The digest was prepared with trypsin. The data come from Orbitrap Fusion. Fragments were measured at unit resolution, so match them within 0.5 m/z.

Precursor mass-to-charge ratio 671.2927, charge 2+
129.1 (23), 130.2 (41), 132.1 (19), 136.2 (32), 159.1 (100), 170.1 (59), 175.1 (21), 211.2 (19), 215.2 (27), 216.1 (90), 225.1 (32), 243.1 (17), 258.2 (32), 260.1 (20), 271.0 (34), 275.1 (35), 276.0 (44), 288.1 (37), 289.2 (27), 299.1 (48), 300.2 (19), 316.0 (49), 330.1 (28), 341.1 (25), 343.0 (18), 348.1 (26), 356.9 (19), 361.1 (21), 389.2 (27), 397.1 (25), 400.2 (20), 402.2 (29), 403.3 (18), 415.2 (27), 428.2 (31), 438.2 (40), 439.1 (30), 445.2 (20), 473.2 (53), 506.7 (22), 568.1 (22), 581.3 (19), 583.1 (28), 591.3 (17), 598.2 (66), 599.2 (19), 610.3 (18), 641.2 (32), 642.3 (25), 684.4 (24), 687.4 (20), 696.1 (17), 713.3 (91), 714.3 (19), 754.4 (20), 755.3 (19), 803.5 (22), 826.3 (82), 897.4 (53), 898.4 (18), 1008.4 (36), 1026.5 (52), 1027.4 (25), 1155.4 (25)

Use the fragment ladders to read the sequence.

At charge 2+, a precursor m/z of 671.2927 gives a neutral mass of 1340.571 Da.

From the C-terminus, the y series, with water plus one proton (19.018) as its origin:
y2 275.1: +256.1 = a gap consistent with K/Q + K/Q
y3 438.2: +163.1 = Y
y4 598.2: +160.0 = C(+57.02)
y5 713.3: +115.1 = D
y6 826.3: +113.0 = L/I
y7 897.4: +71.1 = A
y8 1026.5: +129.1 = E
y9 1155.4: +128.9 = E
Last y ion to whole peptide (MH+): 186.2 = W

Reading the b ions from the N-terminus, with a proton (1.007) as the start:
b2 316.0: +315.0 = a gap that could be E + W
b3 445.2: +129.2 = E

Reading, N- to C-terminus: WEEALDC(cam)Y[256.1 Da] (unresolved stretches are given as masses). L is written for L/I.

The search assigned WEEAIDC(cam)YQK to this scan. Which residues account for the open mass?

256.1: QK, 256.154 by calculation
The peptide's calculated mass is 1340.571 Da.

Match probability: 99%
Peaks accounted for: y1-H2O = 129.1, imm(Y) = 136.2, y2 = 275.1, a2 = 288.1, b2 = 316.0, y3 = 438.2, b3 = 445.2, y4-NH3 = 581.3, y4 = 598.2, y4 13C = 599.2, y5 = 713.3, y5 13C = 714.3, y6 = 826.3, y7 = 897.4, y7 13C = 898.4, y8 = 1026.5, y8 13C = 1027.4, y9 = 1155.4